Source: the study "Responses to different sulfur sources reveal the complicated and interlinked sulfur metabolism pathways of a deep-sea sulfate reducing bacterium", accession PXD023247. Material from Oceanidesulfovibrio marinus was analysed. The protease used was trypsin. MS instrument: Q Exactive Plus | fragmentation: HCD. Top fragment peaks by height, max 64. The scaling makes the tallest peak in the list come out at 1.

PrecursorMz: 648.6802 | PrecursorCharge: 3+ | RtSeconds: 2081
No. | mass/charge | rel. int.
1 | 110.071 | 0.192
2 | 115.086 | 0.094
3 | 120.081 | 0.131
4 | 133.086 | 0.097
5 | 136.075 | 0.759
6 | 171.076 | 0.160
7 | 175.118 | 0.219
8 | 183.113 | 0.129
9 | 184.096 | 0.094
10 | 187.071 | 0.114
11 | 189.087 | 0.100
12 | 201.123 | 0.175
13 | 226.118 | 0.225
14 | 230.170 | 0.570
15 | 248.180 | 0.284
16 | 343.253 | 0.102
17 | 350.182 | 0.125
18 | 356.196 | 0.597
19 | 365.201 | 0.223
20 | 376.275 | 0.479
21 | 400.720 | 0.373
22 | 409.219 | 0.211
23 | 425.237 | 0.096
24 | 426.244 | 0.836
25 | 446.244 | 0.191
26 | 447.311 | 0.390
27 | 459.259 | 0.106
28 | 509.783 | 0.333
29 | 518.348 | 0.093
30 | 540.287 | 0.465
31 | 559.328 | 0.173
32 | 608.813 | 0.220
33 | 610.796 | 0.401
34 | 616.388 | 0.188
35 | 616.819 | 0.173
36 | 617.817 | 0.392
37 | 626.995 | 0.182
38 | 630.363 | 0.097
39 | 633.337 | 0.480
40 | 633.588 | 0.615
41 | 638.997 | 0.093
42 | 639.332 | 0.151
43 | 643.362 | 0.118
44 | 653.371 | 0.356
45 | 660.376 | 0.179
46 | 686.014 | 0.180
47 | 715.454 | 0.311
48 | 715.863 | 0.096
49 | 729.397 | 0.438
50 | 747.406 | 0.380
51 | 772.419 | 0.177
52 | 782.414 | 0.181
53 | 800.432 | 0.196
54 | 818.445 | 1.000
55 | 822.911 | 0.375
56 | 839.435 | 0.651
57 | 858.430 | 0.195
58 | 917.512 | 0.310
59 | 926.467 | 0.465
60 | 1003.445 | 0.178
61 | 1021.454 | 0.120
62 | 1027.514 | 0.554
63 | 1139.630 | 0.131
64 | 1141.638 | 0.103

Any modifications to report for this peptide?
Yes: a TMT 6/10/11-plex tag on the N-terminus.

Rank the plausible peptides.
{"[+229.1629]-TDLTSAVTSGELNPGPR": 0.99}

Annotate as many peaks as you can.
mz,ion
175.118,y_1
230.170,intact tag
409.219,y_4-NH3
426.244,y_4
446.244,b_2
540.287,y_5
559.328,b_3
653.371,y_6
660.376,b_4
729.397,b_5-H2O
747.406,b_5
782.414,y_7
800.432,b_6-H2O
818.445,b_6
839.435,y_8
917.512,b_7
926.467,y_9
1027.514,y_10

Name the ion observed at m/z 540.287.
The identity of the m/z 540.287 peak is y_5: the last 5 residues (NPGPR), charge 1+.